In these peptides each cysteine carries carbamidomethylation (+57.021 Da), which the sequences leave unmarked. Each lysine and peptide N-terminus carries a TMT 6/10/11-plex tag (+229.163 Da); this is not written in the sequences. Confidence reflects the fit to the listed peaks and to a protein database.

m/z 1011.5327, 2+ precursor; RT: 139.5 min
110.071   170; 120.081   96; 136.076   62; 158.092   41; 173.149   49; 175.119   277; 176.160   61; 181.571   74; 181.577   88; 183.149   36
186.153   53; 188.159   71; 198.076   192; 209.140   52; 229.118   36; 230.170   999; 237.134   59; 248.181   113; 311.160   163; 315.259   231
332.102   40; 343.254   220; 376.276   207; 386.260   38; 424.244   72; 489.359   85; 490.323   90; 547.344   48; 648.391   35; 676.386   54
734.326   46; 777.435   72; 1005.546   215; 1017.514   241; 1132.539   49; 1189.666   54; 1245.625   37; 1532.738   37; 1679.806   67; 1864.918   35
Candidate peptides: {"IFGETIDIAVGNCLDR": "99%"}
Molecular formula: C85[13C]4H145N22[15N]O28S | Theoretical neutral mass: 2021.0455 Da | Mass error: +2.7 ppm | Cleavages seen: 10 of 15 | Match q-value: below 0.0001 | Protein: tRNA N6-adenosine threonylcarbamoyltransferase (Osgep, Q8BWU5) | Measured neutral mass: 2021.051 Da
Fragment ions: 175.119 (y1), 734.326 (y6), 1017.514 (y9), 1132.539 (y10), 1245.625 (y11), 1532.738 (y14), 1679.806 (y15), 343.254 (b1), 490.323 (b2), 547.344 (b3), 676.386 (b4), 777.435 (b5), 1005.546 (b7), 1189.666 (b9), 158.092 (y1-NH3), 315.259 (a1), 648.391 (a4), 229.118 (int ID), 332.102 (int GNC), 120.081 (immonium F), 230.170 (tag ion)

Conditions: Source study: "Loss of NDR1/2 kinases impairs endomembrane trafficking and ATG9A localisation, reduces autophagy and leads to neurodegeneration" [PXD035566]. The biological source of the sample is Mus musculus. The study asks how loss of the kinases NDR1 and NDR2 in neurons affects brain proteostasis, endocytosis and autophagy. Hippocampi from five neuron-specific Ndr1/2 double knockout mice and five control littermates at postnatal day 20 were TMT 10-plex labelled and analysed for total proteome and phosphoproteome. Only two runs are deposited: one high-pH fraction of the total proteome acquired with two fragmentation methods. The sample: strain: C57BL/6J background; material: hippocampus; time: postnatal day 20; extract: total proteome (phospho-enrichment flow-through), high-pH reversed-phase fraction; tmt mix: 5 control and 5 Ndr1/2 double knockout hippocampi; fraction: high-pH fraction 4. Protease: trypsin. How were the spectra acquired? On Orbitrap Eclipse, using HCD.